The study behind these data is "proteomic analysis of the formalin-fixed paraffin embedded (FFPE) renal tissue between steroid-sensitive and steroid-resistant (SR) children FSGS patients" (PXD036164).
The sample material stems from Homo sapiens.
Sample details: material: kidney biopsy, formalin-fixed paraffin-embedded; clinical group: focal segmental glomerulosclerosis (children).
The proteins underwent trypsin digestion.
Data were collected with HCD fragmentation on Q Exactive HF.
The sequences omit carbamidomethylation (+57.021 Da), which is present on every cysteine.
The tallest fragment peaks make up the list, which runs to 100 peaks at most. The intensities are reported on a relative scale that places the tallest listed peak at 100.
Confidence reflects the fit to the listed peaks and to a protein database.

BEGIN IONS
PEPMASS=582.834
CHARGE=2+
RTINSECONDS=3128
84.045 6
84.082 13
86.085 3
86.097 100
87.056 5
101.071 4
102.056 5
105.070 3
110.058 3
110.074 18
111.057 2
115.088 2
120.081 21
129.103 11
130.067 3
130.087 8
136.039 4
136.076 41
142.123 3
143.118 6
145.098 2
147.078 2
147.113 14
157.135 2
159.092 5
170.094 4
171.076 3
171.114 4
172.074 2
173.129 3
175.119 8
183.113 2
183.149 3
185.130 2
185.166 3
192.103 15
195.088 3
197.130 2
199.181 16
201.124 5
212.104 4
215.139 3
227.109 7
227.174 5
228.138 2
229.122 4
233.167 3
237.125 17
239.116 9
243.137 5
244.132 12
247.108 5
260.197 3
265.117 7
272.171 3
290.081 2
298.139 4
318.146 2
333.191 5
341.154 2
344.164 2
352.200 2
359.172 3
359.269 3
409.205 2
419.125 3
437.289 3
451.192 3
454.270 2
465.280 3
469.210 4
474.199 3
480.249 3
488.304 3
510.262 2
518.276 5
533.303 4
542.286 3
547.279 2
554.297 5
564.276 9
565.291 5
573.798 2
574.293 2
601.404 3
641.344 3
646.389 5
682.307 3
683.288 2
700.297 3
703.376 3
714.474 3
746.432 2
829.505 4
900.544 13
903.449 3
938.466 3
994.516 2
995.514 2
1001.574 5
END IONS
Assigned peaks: y1 +K = 147.11 | y2 +L = 260.20 | y3 +V = 359.27 | y4 +E = 488.30 | y6 +LL = 714.47 | y7 +D = 829.51 | y8 +A = 900.54 | y9 +T = 1001.57 | b2 +YT = 265.12 | b5 +ADL = 564.28 | y1-H2O = 129.10 | y1-NH3 = 130.09 | b2-H2O = 247.11 | b3-H2O = 318.15 | a2 = 237.13 | Imm-E-H2O = 84.05 | Imm-K-NH3 = 84.08 | Imm-L/I = 86.10 | Imm-E = 102.06 | Imm-Y = 136.08
Peptide call: YTADLLEVLK (99%)
Chemical formula: C54H89N11O17
Monoisotopic mass: 1163.6438 Da
Cleavages seen: 9 of 9
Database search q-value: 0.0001
Protein match: Organic solute transporter subunit alpha (SLC51A, Q86UW1)
Measured neutral mass: 1163.653 Da